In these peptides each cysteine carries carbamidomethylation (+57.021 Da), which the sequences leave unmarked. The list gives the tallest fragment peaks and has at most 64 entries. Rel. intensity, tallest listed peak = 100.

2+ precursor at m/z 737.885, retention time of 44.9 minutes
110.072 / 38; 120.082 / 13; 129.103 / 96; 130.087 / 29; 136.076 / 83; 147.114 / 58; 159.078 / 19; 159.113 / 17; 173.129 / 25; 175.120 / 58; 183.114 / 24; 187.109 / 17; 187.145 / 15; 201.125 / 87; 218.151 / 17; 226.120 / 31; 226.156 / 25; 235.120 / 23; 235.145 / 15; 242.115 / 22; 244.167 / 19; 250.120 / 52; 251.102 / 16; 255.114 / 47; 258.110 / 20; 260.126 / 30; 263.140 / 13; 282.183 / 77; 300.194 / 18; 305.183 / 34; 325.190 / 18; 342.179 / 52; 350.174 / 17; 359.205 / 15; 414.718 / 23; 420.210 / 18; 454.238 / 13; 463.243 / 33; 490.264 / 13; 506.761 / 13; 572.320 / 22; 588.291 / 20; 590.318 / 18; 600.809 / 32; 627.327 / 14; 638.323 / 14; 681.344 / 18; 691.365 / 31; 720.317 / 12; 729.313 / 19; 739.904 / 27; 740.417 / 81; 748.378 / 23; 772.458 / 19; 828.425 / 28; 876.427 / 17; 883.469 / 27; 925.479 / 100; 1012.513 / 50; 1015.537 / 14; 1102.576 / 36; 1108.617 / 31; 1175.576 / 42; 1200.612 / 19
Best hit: ISVYSPHTAVDSAK (confidence 0.99)
Mods: none
Calculated mass: 1473.7464 Da
Explained intensity: 58%
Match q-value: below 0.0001
Source protein: Nif3p (NIF3, A0A1D8PMG0)
Position in protein: 107-120
Species: Candida albicans
Precursor neutral mass: 1473.755 Da
Stretches of unproven order: A9-V10
Ion assignments: 147.114 y1 | 218.151 y2 | 305.183 y3 | 420.210 y4 | 590.318 y6 | 691.365 y7 | 828.425 y8 | 414.718 y8²⁺ | 925.479 y9 | 463.243 y9²⁺ | 1012.513 y10 | 506.761 y10²⁺ | 1175.576 y11 | 588.291 y11²⁺ | 681.344 y13²⁺ | 201.125 b2 | 300.194 b3 | 129.103 y1-H2O | 130.087 y1-NH3 | 454.238 y9-H2O²⁺ | 183.114 b2-H2O | 282.183 b3-H2O | 173.129 a2 | 159.078 internal SA | 159.113 internal SV-CO | 187.109 internal SV | 235.120 internal PH | 235.145 internal VY-CO | 251.102 internal YS | 263.140 internal VY | 350.174 internal SVY | 110.072 Imm-H | 136.076 Imm-Y

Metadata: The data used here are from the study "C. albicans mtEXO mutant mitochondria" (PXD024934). This one is from Candida albicans. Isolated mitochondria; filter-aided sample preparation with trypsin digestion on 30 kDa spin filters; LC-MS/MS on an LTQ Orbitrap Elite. The sample: material: isolated mitochondria; extract: FASP trypsin digest. The protease here was trypsin. Fragmentation: HCD; instrument: LTQ Orbitrap Elite.